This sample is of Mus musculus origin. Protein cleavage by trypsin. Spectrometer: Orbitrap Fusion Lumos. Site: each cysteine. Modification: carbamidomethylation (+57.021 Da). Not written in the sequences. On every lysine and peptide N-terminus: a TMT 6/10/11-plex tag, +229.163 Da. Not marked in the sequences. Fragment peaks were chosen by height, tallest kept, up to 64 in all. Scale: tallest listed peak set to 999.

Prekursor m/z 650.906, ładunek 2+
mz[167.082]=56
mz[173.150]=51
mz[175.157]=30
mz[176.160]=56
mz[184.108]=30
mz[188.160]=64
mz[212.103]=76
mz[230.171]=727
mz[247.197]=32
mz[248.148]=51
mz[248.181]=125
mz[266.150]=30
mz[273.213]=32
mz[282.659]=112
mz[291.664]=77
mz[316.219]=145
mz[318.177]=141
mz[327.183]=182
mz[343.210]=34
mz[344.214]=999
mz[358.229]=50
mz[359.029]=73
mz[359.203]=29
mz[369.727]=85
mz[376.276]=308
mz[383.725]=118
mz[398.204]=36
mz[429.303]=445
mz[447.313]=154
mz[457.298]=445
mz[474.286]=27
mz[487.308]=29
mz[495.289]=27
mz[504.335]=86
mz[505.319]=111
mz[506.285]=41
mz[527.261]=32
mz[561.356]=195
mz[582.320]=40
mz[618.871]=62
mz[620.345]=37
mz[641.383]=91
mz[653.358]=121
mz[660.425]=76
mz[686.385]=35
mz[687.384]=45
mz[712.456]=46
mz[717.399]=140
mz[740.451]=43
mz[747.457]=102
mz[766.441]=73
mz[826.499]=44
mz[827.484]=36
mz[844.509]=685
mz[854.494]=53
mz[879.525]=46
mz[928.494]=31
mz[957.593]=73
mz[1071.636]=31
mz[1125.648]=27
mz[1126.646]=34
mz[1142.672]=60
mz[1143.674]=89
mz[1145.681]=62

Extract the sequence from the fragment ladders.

The precursor's neutral mass is 1299.797 Da, given m/z 650.906 and charge 2+.

y series (read from the C-terminus; start 19.018, water plus a proton):
y1 376.276: +357.258 = K(+229.16)
y2 447.313: +71.037 = A
y3 561.356: +114.043 = N
y4 660.425: +99.069 = V
y5 747.457: +87.032 = S
y6 844.509: +97.052 = P
y7 957.593: +113.084 = L/I
MH+ exceeds the last y ion by 343.21, corresponding to N with the terminal +229.16

b-ion ladder, read starting at the N-terminus, from a single proton (1.007):
b1 344.214: +343.207 = N with the terminal +229.16
b2 457.298: +113.084 = L/I
b4 641.383: +184.085 = possibly P + S (order not shown)
b5 740.451: +99.068 = V
b6 854.494: +114.043 = N
Taking water and the last b ion from MH+ leaves 428.30 = possibly A + K(+229.16) (order not shown)

The spectrum is assigned to NIPSVNAK, calculated mass 1299.792 Da. The masses do not tell L from I, so that choice is not read from the ladders.

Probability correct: 99%
Ions assigned:
m/z 376.276: y(1)
m/z 447.313: y(2)
m/z 561.356: y(3)
m/z 660.425: y(4)
m/z 747.457: y(5)
m/z 844.509: y(6)
m/z 957.593: y(7)
m/z 344.214: b(1)
m/z 457.298: b(2)
m/z 641.383: b(4)
m/z 740.451: b(5)
m/z 854.494: b(6)
m/z 826.499: y(6)-H2O
m/z 827.484: y(6)-NH3
m/z 316.219: a(1)
m/z 429.303: a(2)
m/z 712.456: a(5)
m/z 398.204: internal PSVN
m/z 230.171: tag ion